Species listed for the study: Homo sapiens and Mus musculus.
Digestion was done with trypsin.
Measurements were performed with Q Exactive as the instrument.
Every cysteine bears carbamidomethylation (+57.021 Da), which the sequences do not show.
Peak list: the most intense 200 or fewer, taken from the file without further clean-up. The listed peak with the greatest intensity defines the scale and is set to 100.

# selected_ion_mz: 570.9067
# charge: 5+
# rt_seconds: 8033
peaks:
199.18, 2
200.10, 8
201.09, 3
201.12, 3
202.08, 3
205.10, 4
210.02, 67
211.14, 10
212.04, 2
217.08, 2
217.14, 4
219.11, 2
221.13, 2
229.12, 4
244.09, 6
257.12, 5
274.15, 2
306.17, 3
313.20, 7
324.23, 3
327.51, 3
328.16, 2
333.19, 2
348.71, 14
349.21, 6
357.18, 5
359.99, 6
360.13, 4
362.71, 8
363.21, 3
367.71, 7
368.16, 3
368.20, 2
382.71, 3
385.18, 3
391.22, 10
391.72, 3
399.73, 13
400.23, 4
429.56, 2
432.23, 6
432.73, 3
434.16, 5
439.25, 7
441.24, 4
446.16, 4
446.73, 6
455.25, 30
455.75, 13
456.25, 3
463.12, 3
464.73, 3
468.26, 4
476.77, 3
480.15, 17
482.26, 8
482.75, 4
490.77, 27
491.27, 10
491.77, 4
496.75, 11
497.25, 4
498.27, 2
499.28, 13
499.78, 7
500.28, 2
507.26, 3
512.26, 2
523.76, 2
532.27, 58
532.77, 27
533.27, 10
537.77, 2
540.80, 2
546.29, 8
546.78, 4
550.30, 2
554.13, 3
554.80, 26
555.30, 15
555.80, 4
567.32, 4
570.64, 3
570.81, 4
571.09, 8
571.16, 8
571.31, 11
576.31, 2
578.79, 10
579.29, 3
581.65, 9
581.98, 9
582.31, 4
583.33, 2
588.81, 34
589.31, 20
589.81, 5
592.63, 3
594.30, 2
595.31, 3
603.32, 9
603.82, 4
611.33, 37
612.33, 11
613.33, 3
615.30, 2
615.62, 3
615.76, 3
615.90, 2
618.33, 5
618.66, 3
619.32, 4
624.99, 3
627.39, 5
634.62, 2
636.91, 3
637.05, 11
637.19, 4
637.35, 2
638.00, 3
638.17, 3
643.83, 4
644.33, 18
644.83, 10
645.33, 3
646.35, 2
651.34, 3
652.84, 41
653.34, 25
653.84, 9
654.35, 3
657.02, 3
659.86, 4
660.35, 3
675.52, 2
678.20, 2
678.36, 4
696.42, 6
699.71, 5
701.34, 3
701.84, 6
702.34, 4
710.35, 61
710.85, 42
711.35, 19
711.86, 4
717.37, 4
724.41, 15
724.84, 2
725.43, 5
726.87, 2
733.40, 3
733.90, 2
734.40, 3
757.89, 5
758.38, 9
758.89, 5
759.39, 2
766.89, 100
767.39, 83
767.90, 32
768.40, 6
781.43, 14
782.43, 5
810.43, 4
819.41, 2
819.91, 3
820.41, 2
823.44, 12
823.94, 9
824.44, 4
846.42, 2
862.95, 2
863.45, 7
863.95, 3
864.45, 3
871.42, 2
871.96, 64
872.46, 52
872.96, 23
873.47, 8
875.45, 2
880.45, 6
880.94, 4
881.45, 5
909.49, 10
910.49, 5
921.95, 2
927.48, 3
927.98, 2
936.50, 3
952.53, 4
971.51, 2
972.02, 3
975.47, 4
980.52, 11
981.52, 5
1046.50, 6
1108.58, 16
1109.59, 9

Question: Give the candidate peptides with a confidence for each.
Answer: VGRPSNIGQAQPIIDQLAEEARAFNR [99%]

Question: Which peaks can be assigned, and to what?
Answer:
| m/z | ion |
|---|---|
| 507.26 | y4 |
| 734.40 | y6 |
| 367.71 | y6++ |
| 863.45 | y7 |
| 432.23 | y7++ |
| 496.75 | y8++ |
| 532.27 | y9++ |
| 588.81 | y10++ |
| 652.84 | y11++ |
| 710.35 | y12++ |
| 766.89 | y13++ |
| 823.44 | y14++ |
| 871.96 | y15++ |
| 581.65 | y15+++ |
| 971.51 | y17++ |
| 313.20 | b3 |
| 611.33 | b6 |
| 306.17 | b6++ |
| 724.41 | b7 |
| 362.71 | b7++ |
| 781.43 | b8 |
| 391.22 | b8++ |
| 909.49 | b9 |
| 455.25 | b9++ |
| 980.52 | b10 |
| 490.77 | b10++ |
| 1108.58 | b11 |
| 554.80 | b11++ |
| 603.32 | b12++ |
| 659.86 | b13++ |
| 717.37 | y6-NH3 |
| 846.42 | y7-NH3 |
| 975.47 | y8-NH3 |
| 1046.50 | y9-NH3 |
| 643.83 | y11-H2O++ |
| 644.33 | y11-NH3++ |
| 701.34 | y12-H2O++ |
| 701.84 | y12-NH3++ |
| 757.89 | y13-H2O++ |
| 758.38 | y13-NH3++ |
| 862.95 | y15-H2O++ |
| 927.48 | y16-NH3++ |
| 594.30 | b6-NH3 |
| 382.71 | b8-NH3++ |
| 446.73 | b9-NH3++ |
| 482.26 | b10-NH3++ |
| 546.29 | b11-NH3++ |
| 583.33 | a6 |
| 696.42 | a7 |
| 952.53 | a10 |
| 200.10 | internal QA |
| 201.09 | internal AE |
| 201.12 | internal ID-CO |
| 202.08 | internal SN |
| 211.14 | internal PI |
| 219.11 | internal AF |
| 229.12 | internal ID |
| 244.09 | internal DQ |
| 257.12 | internal GQA |
| 324.23 | internal PII |
| 328.16 | internal QAQ |
| 357.18 | internal IDQ |
| 385.18 | internal GQAQ |
| 439.25 | internal PIID |
| 363.21 | b7++ iso1 |
| 368.20 | y6++ iso1 |
| 391.72 | b8++ iso1 |
| 432.73 | y7++ iso1 |
| 455.75 | b9++ iso1 |
| 456.25 | b9++ iso2 |
| 482.75 | b10-NH3++ iso1 |
| 491.27 | b10++ iso1 |
| 491.77 | b10++ iso2 |
| 497.25 | y8++ iso1 |
| 532.77 | y9++ iso1 |
| 533.27 | y9++ iso2 |
| 546.78 | b11-NH3++ iso1 |
| 555.30 | b11++ iso1 |
| 555.80 | b11++ iso2 |
| 581.98 | y15+++ iso1 |
| 582.31 | y15+++ iso2 |
| 589.31 | y10++ iso1 |
| 589.81 | y10++ iso2 |
| 603.82 | b12++ iso1 |
| 612.33 | b6 iso1 |
| 613.33 | b6 iso2 |
| 644.83 | y11-NH3++ iso1 |
| 645.33 | y11-NH3++ iso2 |
| 653.34 | y11++ iso1 |
| 653.84 | y11++ iso2 |
| 654.35 | y11++ iso3 |
| 702.34 | y12-NH3++ iso1 |
| 710.85 | y12++ iso1 |
| 711.35 | y12++ iso2 |
| 711.86 | y12++ iso3 |
| 758.89 | y13-NH3++ iso1 |
| 759.39 | y13-NH3++ iso2 |
| 767.39 | y13++ iso1 |
| 767.90 | y13++ iso2 |
| 768.40 | y13++ iso3 |
| 782.43 | b8 iso1 |
| 823.94 | y14++ iso1 |
| 824.44 | y14++ iso2 |
| 864.45 | y7 iso1 |
| 872.46 | y15++ iso1 |
| 872.96 | y15++ iso2 |
| 873.47 | y15++ iso3 |
| 910.49 | b9 iso1 |
| 927.98 | y16-NH3++ iso1 |
| 972.02 | y17++ iso1 |
| 981.52 | b10 iso1 |
| 1109.59 | b11 iso1 |

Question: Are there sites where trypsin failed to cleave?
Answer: Missed cleavages: 1; C-terminal to R22.